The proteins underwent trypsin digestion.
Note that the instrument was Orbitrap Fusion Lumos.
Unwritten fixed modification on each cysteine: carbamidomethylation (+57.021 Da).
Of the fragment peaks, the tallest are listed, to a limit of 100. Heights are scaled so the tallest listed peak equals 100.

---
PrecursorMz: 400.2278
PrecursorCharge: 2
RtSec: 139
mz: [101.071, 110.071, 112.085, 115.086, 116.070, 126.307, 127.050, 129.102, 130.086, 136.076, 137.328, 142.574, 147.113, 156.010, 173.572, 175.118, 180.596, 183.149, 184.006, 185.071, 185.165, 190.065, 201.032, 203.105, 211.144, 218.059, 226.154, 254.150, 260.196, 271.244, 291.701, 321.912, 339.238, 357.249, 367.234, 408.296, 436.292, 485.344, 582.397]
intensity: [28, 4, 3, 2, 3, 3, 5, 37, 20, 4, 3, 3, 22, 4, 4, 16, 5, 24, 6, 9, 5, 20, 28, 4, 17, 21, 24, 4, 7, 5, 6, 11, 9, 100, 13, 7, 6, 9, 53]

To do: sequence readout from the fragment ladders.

The precursor sits at m/z 400.2278 with charge 2+, so the neutral mass is 798.441 Da.

From the C-terminus, the y series, with water plus one proton (19.018) as its origin:
y1 147.113: +128.095 = K
y2 260.196: +113.083 = L/I
y3 357.249: +97.053 = P
y4 485.344: +128.095 = K
y5 582.397: +97.053 = P
Remaining mass between the last y ion and MH+: 217.05 = a gap, perhaps C(+57.02) + G

Partial sequence: <217.05>PKPLK. I and L are not distinguished.

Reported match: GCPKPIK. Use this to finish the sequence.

217.05 Da is GC[Carbamidomethyl], whose residues add up to 217.052.
Whole peptide: calculated 798.442 Da, measured 798.441.

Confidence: confident
Fragment ions: 129.102: y_1-H2O+; 130.086: y_1-NH3+; 147.113: y_1+; 183.149: internal PI-CO; 190.065: a_2+; 211.144: internal PI; 218.059: b_2+; 226.154: internal PK; 260.196: y_2+; 291.701: y_5++; 339.238: y_3-H2O+; 357.249: y_3+; 436.292: internal PKPI; 485.344: y_4+; 582.397: y_5+